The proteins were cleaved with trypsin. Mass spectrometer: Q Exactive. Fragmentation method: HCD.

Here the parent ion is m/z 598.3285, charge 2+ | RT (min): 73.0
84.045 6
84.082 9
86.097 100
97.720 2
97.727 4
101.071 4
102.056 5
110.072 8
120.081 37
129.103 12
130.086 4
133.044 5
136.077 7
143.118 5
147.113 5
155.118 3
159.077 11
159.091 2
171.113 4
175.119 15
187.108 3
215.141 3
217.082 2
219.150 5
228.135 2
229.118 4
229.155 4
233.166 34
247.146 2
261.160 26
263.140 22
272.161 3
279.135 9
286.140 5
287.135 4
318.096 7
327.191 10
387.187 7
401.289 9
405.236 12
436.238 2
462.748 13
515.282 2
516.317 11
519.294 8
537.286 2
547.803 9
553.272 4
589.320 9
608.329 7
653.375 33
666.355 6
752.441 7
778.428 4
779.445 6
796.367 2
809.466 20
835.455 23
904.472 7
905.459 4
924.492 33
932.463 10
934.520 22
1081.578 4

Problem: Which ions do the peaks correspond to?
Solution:
mz,ion
86.10,imm(L/I)
110.07,imm(H)
143.12,int. GI-CO
159.08,b2
171.11,int. GI
175.12,y1
229.12,int. ID
272.16,b3
286.14,int. GID
327.19,y5++
387.19,b4
401.29,y3
405.24,y7++
462.75,y8++
516.32,y4
519.29,y9++
547.80,y10++
589.32,precursor-H2O++
653.38,y5
752.44,y6
809.47,y7
924.49,y8

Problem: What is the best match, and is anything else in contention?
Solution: TGIDGVHDILR (confidence 99%)
Probable second peptide in the scan: IFVGGLATSTTK (2+), giving y1 147.11, b2 261.16, y4 436.24, y5 537.29, y6 608.33, y8 778.43, y9 835.46, y10 934.52